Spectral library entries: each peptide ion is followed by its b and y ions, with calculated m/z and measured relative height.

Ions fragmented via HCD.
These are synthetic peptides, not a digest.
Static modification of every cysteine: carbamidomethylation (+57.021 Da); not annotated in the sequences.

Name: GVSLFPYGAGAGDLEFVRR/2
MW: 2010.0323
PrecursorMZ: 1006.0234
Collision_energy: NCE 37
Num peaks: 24
157.097 310 b(2)
175.119 719 y(1)
244.129 999 b(3)
357.213 170 b(4)
504.282 50 b(5)
577.357 150 y(4)
624.328 90 y(12) 2+
705.860 90 y(13) 2+
754.386 819 y(14) 2+
819.484 470 y(6)
827.920 300 y(15) 2+
884.462 80 y(16) 2+
927.979 110 y(17) 2+
934.510 40 y(7)
991.532 50 y(8)
1062.569 40 y(9)
1119.591 110 y(10)
1190.628 40 y(11)
1247.649 130 y(12)
1305.647 50 b(14)
1410.712 70 y(13)
1507.765 340 y(14)
1654.834 60 y(15)
1854.950 70 y(17)

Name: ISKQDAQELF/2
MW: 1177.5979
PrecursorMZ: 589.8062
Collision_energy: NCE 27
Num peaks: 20
166.086 470 y(1)
201.123 100 b(2)
279.170 340 y(2)
329.218 30 b(3)
386.203 110 b(7) 2+
408.213 30 y(3)
450.725 639 b(8) 2+
457.277 70 b(4)
489.748 20 y(8) 2+
507.267 210 b(9) 2+
536.271 30 y(4)
572.304 100 b(5)
607.309 10 y(5)
643.341 130 b(6)
771.400 220 b(7)
850.394 20 y(7)
900.442 999 b(8)
978.489 140 y(8)
1013.526 180 b(9)
1065.521 190 y(9)

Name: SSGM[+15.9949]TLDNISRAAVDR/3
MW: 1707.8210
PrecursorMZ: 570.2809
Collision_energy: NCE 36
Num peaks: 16
175.071 170 b(2)
175.119 529 y(1)
232.093 130 b(3)
290.146 30 y(2)
379.128 20 b(4)
387.714 110 y(7) 2+
389.214 50 y(3)
444.257 60 y(8) 2+
460.251 20 y(4)
501.278 709 y(9) 2+
531.289 120 y(5)
558.791 709 y(10) 2+
615.333 659 y(11) 2+
665.857 999 y(12) 2+
739.375 70 y(13) 2+
767.886 90 y(14) 2+

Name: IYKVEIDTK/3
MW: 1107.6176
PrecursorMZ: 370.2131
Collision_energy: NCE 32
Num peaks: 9
147.113 350 y(1)
248.160 999 y(2)
363.187 340 y(3)
416.742 90 y(7) 2+
476.271 240 y(4)
498.274 80 y(8) 2+
605.314 300 y(5)
704.383 649 y(6)
832.477 150 y(7)

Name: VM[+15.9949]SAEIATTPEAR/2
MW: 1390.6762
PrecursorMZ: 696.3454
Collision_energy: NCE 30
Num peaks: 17
175.119 60 y(1)
246.156 130 y(2)
247.111 529 b(2)
334.143 160 b(3)
405.180 110 b(4)
472.251 350 y(4)
534.223 160 b(5)
573.299 220 y(5)
646.811 20 y(12) 2+
647.307 80 b(6)
674.347 480 y(6)
718.344 40 b(7)
745.384 999 y(7)
858.468 619 y(8)
987.511 549 y(9)
1058.548 230 y(10)
1145.580 999 y(11)

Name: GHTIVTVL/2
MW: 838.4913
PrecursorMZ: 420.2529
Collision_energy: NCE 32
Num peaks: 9
132.102 999 y(1)
195.088 410 b(2)
231.170 150 y(2)
296.135 649 b(3)
305.171 30 b(6) 2+
409.219 360 b(4)
508.288 350 b(5)
609.336 270 b(6)
708.404 50 b(7)

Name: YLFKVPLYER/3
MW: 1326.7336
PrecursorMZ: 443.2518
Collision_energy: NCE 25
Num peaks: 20
175.119 60 y(1)
234.116 30 y(3) 2+
277.155 210 b(2)
304.162 70 y(2)
339.184 270 y(5) 2+
374.723 90 b(6) 2+
388.719 30 y(6) 2+
424.223 30 b(3)
452.766 130 y(7) 2+
467.225 509 y(3)
526.300 480 y(8) 2+
552.318 30 b(4)
580.309 140 y(4)
582.842 240 y(9) 2+
651.386 110 b(5)
677.362 999 y(5)
748.439 30 b(6)
776.430 300 y(6)
861.523 20 b(7)
904.525 40 y(7)

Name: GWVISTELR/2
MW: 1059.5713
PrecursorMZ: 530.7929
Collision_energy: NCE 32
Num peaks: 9
175.119 50 y(1)
244.108 999 b(2)
288.203 90 y(2)
343.176 240 b(3)
417.246 20 y(3)
518.293 90 y(4)
605.325 599 y(5)
718.409 809 y(6)
817.478 500 y(7)

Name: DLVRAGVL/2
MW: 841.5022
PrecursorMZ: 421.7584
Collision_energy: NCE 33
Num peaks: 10
132.102 340 y(1)
229.118 120 b(2)
231.170 20 y(2)
484.288 70 b(4)
515.330 220 y(5)
555.325 20 b(5)
612.346 480 b(6)
614.398 999 y(6)
711.415 310 b(7)
727.482 10 y(7)